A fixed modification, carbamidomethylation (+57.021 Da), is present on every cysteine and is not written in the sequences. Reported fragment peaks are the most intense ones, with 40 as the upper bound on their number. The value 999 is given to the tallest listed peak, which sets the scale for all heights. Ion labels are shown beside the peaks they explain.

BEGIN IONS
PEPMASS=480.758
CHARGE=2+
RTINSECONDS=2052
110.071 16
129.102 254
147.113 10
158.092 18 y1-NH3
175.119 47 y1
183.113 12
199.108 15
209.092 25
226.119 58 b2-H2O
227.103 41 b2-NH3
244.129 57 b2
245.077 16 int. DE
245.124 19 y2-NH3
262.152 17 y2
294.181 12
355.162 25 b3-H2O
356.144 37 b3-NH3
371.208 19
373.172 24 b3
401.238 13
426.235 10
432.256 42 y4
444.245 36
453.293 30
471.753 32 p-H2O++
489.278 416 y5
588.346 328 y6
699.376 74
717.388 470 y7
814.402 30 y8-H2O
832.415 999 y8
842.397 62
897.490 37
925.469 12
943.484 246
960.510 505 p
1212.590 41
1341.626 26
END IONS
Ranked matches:
#1 KDEVGGLSR (0.99)
Matched intensity: 77%; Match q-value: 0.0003

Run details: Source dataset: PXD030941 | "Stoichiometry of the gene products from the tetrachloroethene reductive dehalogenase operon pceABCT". The sample was digested using trypsin. The measurements were made on Orbitrap Exploris 480.